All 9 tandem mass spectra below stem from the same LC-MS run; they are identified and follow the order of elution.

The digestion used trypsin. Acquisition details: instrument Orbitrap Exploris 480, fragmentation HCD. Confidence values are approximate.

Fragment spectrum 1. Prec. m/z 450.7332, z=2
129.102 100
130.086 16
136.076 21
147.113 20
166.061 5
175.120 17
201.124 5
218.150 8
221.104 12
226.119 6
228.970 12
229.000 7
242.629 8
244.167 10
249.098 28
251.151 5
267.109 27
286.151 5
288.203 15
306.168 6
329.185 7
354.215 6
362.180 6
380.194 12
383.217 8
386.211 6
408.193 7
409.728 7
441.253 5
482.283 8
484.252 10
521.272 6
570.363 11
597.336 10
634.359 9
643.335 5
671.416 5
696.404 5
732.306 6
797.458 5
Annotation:
- 147.113: y1
- 408.193: y3
- 521.272: y4
- 634.359: y5
- 386.211: y6(2+)
- 267.109: b2
- 380.194: b3
- 129.102: y1-H2O
- 130.086: y1-NH3
- 570.363: y5-CH4SO
- 354.215: y6-CH4SO(2+)
- 249.098: b2-H2O
- 362.180: b3-H2O
Putative peptide: EHILNM(+15.99)K 99%
PTMs: oxidation on M6
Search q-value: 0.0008

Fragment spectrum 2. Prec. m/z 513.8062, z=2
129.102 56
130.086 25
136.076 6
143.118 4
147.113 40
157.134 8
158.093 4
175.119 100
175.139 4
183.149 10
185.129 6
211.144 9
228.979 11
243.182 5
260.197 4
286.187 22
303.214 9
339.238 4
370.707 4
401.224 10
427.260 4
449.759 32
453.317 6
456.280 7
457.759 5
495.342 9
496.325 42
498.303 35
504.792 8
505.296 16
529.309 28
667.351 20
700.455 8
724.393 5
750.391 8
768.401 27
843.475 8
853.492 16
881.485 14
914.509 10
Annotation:
- 147.113: y1
- 303.214: y2
- 529.309: y4
- 498.303: b4
- 724.393: b6
- 129.102: y1-H2O
- 130.086: y1-NH3
- 286.187: y2-NH3
- 505.296: prec-NH3(2+)
Putative peptide: RLLDPERK 90%
PTMs: none
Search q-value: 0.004

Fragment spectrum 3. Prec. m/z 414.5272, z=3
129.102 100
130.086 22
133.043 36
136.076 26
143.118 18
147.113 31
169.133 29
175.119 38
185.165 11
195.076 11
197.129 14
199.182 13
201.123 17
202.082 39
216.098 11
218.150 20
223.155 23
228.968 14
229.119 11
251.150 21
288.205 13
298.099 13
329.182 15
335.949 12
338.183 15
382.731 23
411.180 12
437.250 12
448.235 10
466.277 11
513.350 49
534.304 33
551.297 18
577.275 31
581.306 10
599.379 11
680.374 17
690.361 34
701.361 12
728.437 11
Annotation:
- 175.119: y1
- 338.183: y2
- 437.250: y3
- 534.304: y4
- 298.099: b2
- 411.180: b3
- 133.043: a1
- 136.076: immonium Y
Putative peptide: C(+57.02)HLHC(+57.02)PVYR 99%
PTMs: carbamidomethylation on C1 and carbamidomethylation on C5
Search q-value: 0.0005

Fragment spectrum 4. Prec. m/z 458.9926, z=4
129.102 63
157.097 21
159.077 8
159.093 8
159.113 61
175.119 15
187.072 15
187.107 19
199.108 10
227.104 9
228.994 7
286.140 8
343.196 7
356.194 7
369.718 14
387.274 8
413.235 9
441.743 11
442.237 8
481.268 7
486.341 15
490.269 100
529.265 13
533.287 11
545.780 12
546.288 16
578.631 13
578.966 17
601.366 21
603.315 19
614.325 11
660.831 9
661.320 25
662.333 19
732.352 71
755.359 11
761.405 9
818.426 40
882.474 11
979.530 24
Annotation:
- 175.119: y1
- 387.274: y3
- 486.341: y4
- 601.366: y5
- 369.718: y6(2+)
- 413.235: y7(2+)
- 882.474: y8
- 441.743: y8(2+)
- 979.530: y9
- 490.269: y9(2+)
- 603.315: y11(2+)
- 660.831: y12(2+)
- 578.631: y16(3+)
- 157.097: b2
- 286.140: b3
- 481.268: y9-H2O(2+)
- 545.780: y10-H2O(2+)
- 129.102: a2
- 159.077: internal-GE-CO
- 187.072: internal-GE
- 199.108: internal-PE-CO
- 227.104: internal-PE
- 343.196: internal-VKD
- 578.966: y16(3+) 13C
Putative peptide: VGEVKDPEPGSHDVVIR 99%
PTMs: none
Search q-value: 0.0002

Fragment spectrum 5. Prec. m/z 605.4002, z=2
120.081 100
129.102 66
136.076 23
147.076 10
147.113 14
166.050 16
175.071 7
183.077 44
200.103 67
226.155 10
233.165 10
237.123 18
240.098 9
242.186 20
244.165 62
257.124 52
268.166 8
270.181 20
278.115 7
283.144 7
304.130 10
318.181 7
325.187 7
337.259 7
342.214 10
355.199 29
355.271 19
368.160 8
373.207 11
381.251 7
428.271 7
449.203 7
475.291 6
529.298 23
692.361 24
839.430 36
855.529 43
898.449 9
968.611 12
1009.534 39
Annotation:
- 147.113: y1
- 475.291: y4
- 855.529: y8
- 428.271: y8(2+)
- 968.611: y9
- 242.186: b2
- 355.271: b3
- 129.102: y1-H2O
- 337.259: b3-H2O
Putative peptide: LKLPAVITVQK 90%
PTMs: none
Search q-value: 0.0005

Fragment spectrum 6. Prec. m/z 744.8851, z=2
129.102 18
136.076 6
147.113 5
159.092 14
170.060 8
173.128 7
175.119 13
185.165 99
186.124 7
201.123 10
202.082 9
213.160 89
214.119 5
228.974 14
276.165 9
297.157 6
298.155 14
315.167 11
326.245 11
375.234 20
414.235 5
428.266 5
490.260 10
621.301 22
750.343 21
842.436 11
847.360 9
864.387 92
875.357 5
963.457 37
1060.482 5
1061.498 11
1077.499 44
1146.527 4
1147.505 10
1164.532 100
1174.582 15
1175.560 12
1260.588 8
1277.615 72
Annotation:
- 147.113: y1
- 1061.498: y9
- 1174.582: y10
- 428.266: b3
- 842.436: b7
- 129.102: y1-H2O
- 298.155: b2-NH3
- 159.092: immonium W
Putative peptide: WKIDEVAELEEK 90%
PTMs: none
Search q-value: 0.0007

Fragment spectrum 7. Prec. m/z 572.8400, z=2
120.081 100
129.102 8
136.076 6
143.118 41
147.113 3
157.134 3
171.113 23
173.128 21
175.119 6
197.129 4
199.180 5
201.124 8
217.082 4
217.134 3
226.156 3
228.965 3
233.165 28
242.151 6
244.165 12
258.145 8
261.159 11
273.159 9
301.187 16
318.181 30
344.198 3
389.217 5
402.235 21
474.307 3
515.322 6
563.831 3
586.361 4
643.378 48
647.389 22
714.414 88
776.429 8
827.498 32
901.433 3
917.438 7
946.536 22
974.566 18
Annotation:
- 147.113: y1
- 244.165: y2
- 301.187: y3
- 402.235: y4
- 515.322: y5
- 586.361: y6
- 643.378: y7
- 714.414: y8
- 827.498: y9
- 974.566: y10
- 171.113: b2
- 318.181: b3
- 129.102: y1-H2O
- 226.156: y2-H2O
- 143.118: a2
- 563.831: prec-H2O(2+)
- 233.165: internal-IF-CO
- 242.151: internal-LAG
- 261.159: internal-IF
- 389.217: internal-FLAG
- 120.081: immonium F
Putative peptide: GIFLAGAITGPK 99%
PTMs: none
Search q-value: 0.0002

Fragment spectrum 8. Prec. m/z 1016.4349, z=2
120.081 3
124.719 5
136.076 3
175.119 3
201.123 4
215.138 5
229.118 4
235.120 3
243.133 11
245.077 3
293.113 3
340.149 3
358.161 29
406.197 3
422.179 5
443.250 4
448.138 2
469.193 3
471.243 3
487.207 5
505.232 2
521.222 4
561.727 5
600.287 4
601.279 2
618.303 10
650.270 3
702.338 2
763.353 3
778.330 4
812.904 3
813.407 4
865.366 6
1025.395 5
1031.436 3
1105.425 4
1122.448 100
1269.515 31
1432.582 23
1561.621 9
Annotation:
- 175.119: y1
- 422.179: y3
- 618.303: y5
- 778.330: y6
- 865.366: y7
- 1025.395: y8
- 1122.448: y9
- 561.727: y9(2+)
- 1269.515: y10
- 1432.582: y11
- 1561.621: y12
- 243.133: b2
- 358.161: b3
- 471.243: b4
- 600.287: b5
- 763.353: b6
- 601.279: y5-NH3
- 1105.425: y9-NH3
- 340.149: b3-H2O
- 215.138: a2
- 443.250: a4
- 201.123: internal-DL-CO
- 229.118: internal-DL
- 245.077: internal-ED
- 293.113: internal-EY
- 406.197: internal-LEY
- 521.222: internal-DLEY
- 120.081: immonium F
- 136.076: immonium Y
Putative peptide: LEDLEYFPC(+57.02)SC(+57.02)PVC(+57.02)SR 99%
PTMs: carbamidomethylation on C9, carbamidomethylation on C11 and carbamidomethylation on C14
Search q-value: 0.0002

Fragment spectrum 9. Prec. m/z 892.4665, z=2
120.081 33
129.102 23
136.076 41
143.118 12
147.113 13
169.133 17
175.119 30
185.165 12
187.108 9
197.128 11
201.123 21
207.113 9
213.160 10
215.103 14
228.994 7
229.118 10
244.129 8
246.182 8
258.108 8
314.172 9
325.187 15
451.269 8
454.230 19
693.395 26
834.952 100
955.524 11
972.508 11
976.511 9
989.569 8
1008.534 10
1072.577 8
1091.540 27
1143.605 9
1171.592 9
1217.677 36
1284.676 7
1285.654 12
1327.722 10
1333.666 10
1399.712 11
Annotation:
- 175.119: y1
- 451.269: y3
- 693.395: y5
- 1008.534: y8
- 1171.592: y9
- 1284.676: y10
- 1399.712: y11
- 834.952: y13(2+)
- 229.118: b2
- 976.511: b8
- 1091.540: b9
- 1333.666: b11
- 201.123: a2
- 136.076: immonium Y
Putative peptide: DIRDLYSLDIEYLR 99%
PTMs: none
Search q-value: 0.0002